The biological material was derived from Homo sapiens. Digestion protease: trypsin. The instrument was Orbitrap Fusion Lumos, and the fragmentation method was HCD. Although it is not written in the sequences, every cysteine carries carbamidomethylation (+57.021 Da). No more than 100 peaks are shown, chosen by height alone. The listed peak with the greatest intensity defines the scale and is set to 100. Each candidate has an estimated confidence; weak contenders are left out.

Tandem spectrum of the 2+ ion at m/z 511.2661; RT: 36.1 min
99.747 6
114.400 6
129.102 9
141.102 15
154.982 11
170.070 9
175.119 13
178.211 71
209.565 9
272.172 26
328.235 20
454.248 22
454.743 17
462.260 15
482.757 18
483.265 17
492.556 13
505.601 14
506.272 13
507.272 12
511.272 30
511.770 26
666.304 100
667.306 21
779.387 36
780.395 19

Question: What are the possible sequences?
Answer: K[GG]LCAYPR, very high

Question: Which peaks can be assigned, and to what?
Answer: 175.119 = y1 | 272.172 = y2 | 328.235 = a2 | 506.272 = y4 | 666.304 = y5 | 667.306 = y5 isotope | 779.387 = y6 | 780.395 = y6 isotope

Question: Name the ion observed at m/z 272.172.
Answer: The peak at m/z 272.172 belongs to y2, i.e. the last 2 residues (PR), charge 1+.

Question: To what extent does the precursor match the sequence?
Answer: Taking 511.2660 as the calculated m/z, the error equals +0.2 ppm.